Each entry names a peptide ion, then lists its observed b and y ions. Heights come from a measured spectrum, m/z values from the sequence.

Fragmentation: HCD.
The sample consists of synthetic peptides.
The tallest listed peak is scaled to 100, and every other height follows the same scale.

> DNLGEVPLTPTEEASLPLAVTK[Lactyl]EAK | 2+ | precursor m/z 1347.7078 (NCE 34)
230.0771 36 "b_2" | 343.1612 23 "b_3" | 400.1827 16 "b_4" | 529.2253 53 "b_5" | 648.3563 33 "y_5" |
1028.5986 100 "y_9" | 1755.9375 20 "y_16"

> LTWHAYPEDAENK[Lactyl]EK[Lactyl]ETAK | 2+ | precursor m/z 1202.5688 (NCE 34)
147.1128 8 "y_1" | 319.1976 15 "y_3" | 448.2402 20 "y_4" | 538.2772 42 "b_4" | 609.3143 81 "b_5" |
648.3563 23 "y_5" | 772.3777 55 "b_6" | 777.3989 24 "y_6" | 1091.5579 26 "y_8" | 1113.5000 17 "b_9" |
1291.6376 19 "y_10" | 1632.7599 100 "y_13" | 1795.8232 22 "y_14"

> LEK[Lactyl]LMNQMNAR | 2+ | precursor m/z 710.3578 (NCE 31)
175.1190 35 "y_1" | 243.1339 32 "b_2" | 246.1561 24 "y_2" | 360.1990 16 "y_3" | 443.2500 99 "b_3" |
465.2417 1 "b_7(2+)" | 489.2364 3 "y_8(2+)" | 491.2395 26 "y_4" | 556.3341 12 "b_4" | 589.2944 9 "y_9(2+)" |
619.2980 17 "y_5" | 653.8157 3 "y_10(2+)" | 733.3410 61 "y_6" | 864.3815 100 "y_7" | 977.4655 79 "y_8" |
1177.5817 35 "y_9" | 1306.6243 3 "y_10"

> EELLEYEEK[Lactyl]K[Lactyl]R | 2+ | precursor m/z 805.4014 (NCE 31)
175.1190 43 "y_1" | 259.0925 85 "b_2" | 372.1765 52 "b_3" | 375.2350 17 "y_2" | 485.2606 7 "b_4" |
498.7534 1 "y_6(2+)" | 563.2748 1 "y_7(2+)" | 575.3511 20 "y_3" | 614.3032 4 "b_5" | 619.8168 5 "y_8(2+)" |
704.3937 31 "y_4" | 777.3665 1 "b_6" | 833.4363 42 "y_5" | 906.4091 1 "b_7" | 996.4996 100 "y_6" |
1125.5422 75 "y_7" | 1235.5677 1 "b_9" | 1238.6263 41 "y_8" | 1351.7103 12 "y_9" | 1435.6838 1 "b_10"

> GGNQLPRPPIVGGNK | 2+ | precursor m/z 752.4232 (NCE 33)
115.0502 5 "b_2" | 147.1128 16 "y_1" | 229.0931 15 "b_3" | 261.1557 15 "y_2" | 318.1772 7 "y_3" |
357.1517 20 "b_4" | 375.1987 28 "y_4" | 470.2358 10 "b_5" | 474.2671 17 "y_5" | 517.8089 9 "y_10(2+)" |
574.3510 6 "y_11(2+)" | 695.4017 8 "y_13(2+)" | 723.3896 27 "b_7" | 723.9124 3 "y_14(2+)" | 781.4567 29 "y_8" |
937.5578 6 "y_9" | 1030.5792 21 "b_10" | 1034.6106 100 "y_10" | 1129.6477 28 "b_11" | 1147.6946 14 "y_11" |
1186.6691 12 "b_12" | 1243.6906 24 "b_13" | 1357.7335 15 "b_14"

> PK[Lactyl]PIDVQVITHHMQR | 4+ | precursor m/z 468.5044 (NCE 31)
175.1190 13 "y_1" | 254.6601 2 "b_4(2+)" | 286.1421 4 "y_4(2+)" | 298.1761 62 "b_2" | 303.1775 6 "y_2" |
308.1607 3 "y_7(3+)" | 312.1736 6 "b_5(2+)" | 341.1835 1 "y_8(3+)" | 354.6716 27 "y_5(2+)" | 361.7078 1 "b_6(2+)" |
383.8697 1 "y_9(3+)" | 395.2289 2 "b_3" | 405.1954 50 "y_6(2+)" | 425.7371 1 "b_7(2+)" | 434.2180 17 "y_3" |
455.2348 1 "y_11(3+)" | 461.7374 40 "y_7(2+)" | 508.3130 25 "b_4" | 511.2716 57 "y_8(2+)" | 566.2995 15 "b_14(3+)" |
571.2769 37 "y_4" | 575.3009 14 "y_9(2+)" | 623.3399 100 "b_5" | 624.8351 6 "y_10(2+)" | 682.3486 10 "y_11(2+)" |
708.3358 19 "y_5" | 722.4083 12 "b_6" | 809.3835 28 "y_6" | 850.4669 7 "b_7" | 922.4676 7 "y_7" |
949.5353 1 "b_8" | 1021.5360 1 "y_8" | 1149.5946 1 "y_9"

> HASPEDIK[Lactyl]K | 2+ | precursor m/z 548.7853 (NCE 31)
147.1128 35 "y_1" | 209.1033 100 "b_2" | 296.1353 19 "b_3" | 347.2289 45 "y_2" | 393.1881 1 "b_4" |
401.2213 2 "y_6(2+)" | 444.7373 1 "y_7(2+)" | 460.3130 11 "y_3" | 522.2307 2 "b_5" | 575.3399 7 "y_4" |
637.2576 18 "b_6" | 704.3825 4 "y_5" | 750.3417 13 "b_7" | 801.4352 22 "y_6" | 888.4673 53 "y_7" |
950.4578 10 "b_8" | 959.5044 27 "y_8"

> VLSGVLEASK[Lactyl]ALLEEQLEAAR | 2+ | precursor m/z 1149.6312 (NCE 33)
175.1190 20 "y_1" | 213.1598 16 "b_2" | 246.1561 12 "y_2" | 300.1918 4 "b_3" | 317.1932 28 "y_3" |
357.2133 36 "b_4" | 446.2358 21 "y_4" | 456.2816 28 "b_5" | 559.3198 11 "y_5" | 569.3657 6 "b_6" |
687.3784 21 "y_6" | 698.4083 7 "b_7" | 769.4454 10 "b_8" | 816.4210 46 "y_7" | 856.4775 2 "b_9" |
945.4636 62 "y_8" | 1056.5935 3 "b_10" | 1058.5476 73 "y_9" | 1127.6306 5 "b_11" | 1171.6317 72 "y_10" |
1242.6688 100 "y_11" | 1442.7849 42 "y_12" | 1529.8170 74 "y_13" | 1600.8541 68 "y_14" | 1729.8967 45 "y_15" |
1842.9807 30 "y_16" | 1999.0706 2 "y_18"

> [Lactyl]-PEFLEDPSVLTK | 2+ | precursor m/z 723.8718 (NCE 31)
147.1128 25 "y_1" | 170.0812 1 "b_1" | 248.1605 26 "y_2" | 299.1237 100 "b_2" | 361.2445 26 "y_3" |
444.7373 1 "y_8(2+)" | 446.1922 50 "b_3" | 460.3130 4 "y_4" | 501.2793 6 "y_9(2+)" | 547.3450 3 "y_5" |
559.2762 15 "b_4" | 644.3978 95 "y_6" | 688.3188 9 "b_5" | 759.4247 14 "y_7" | 803.3458 24 "b_6" |
888.4673 29 "y_8" | 900.3986 1 "b_7" | 987.4305 4 "b_8" | 1001.5513 20 "y_9" | 1086.4990 3 "b_9" |
1148.6198 37 "y_10"

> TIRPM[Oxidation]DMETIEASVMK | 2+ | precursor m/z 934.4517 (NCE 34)
147.1128 100 "y_1" | 215.1390 29 "b_2" | 278.1533 89 "y_2" | 371.2401 23 "b_3" | 377.2217 22 "y_3" |
464.2537 29 "y_4" | 535.2908 32 "y_5" | 546.2466 75 "b_9(2+)" | 667.3099 21 "b_11(2+)" | 730.3552 19 "b_6" |
1091.4860 88 "b_9" | 1204.5701 27 "b_10" | 1333.6127 28 "b_11"

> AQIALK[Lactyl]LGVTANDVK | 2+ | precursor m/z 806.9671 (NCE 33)
147.1128 9 "y_1" | 200.1030 100 "b_2" | 246.1812 13 "y_2" | 313.1870 49 "b_3" | 361.2082 6 "y_3" |
384.2242 30 "b_4" | 475.2511 15 "y_4" | 497.3082 12 "b_5" | 546.2882 18 "y_5" | 558.8166 2 "y_10(2+)" |
647.3359 36 "y_6" | 684.3801 3 "b_13(2+)" | 697.4243 12 "b_6" | 746.4043 12 "y_7" | 803.4258 85 "y_8" |
810.5084 3 "b_7" | 867.5298 1 "b_8" | 916.5098 70 "y_9" | 966.5983 1 "b_9" | 1116.6259 46 "y_10" |
1229.7100 33 "y_11" | 1300.7471 33 "y_12" | 1367.7529 4 "b_13" | 1413.8312 11 "y_13"

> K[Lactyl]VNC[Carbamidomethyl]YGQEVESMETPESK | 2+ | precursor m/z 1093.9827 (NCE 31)
147.1128 6 "y_1" | 234.1448 20 "y_2" | 300.1918 57 "b_2" | 414.2347 45 "b_3" | 460.2402 100 "y_4" |
561.2878 67 "y_5" | 690.3304 28 "y_6" | 794.3502 6 "b_6" | 821.3710 4 "y_7" | 908.4030 12 "y_8" |
1037.4456 85 "y_9" | 1051.4513 11 "b_8" | 1136.5140 31 "y_10" | 1265.5565 7 "y_11" | 1393.6151 7 "y_12" |
1450.6366 4 "y_13"

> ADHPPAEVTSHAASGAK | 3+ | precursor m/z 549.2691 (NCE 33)
147.1128 13 "y_1" | 181.6053 3 "y_4(2+)" | 218.1499 4 "y_2" | 275.1714 5 "y_3" | 295.1401 1 "b_6(2+)" |
321.1719 11 "y_7(2+)" | 324.1302 51 "b_3" | 359.6614 2 "b_7(2+)" | 362.2034 11 "y_4" | 364.6879 8 "y_8(2+)" |
415.2118 6 "y_9(2+)" | 421.1830 4 "b_4" | 433.2405 14 "y_5" | 459.7194 1 "b_9(2+)" | 464.7460 3 "y_10(2+)" |
504.2776 27 "y_6" | 529.2673 3 "y_11(2+)" | 564.7858 5 "y_12(2+)" | 571.7649 4 "b_11(2+)" | 589.2729 6 "b_6" |
607.2834 4 "b_12(2+)" | 613.3122 55 "y_13(2+)" | 641.3365 13 "y_7" | 642.8020 2 "b_13(2+)" | 661.8386 100 "y_14(2+)" |
686.3180 1 "b_14(2+)" | 714.8287 3 "b_15(2+)" | 718.3155 15 "b_7" | 728.3686 13 "y_8" | 750.3473 3 "b_16(2+)" |
817.3839 6 "b_8" | 829.4163 20 "y_9" | 928.4847 7 "y_10" | 1005.4636 4 "b_10" | 1057.5272 6 "y_11" |
1128.5643 6 "y_12" | 1225.6172 7 "y_13"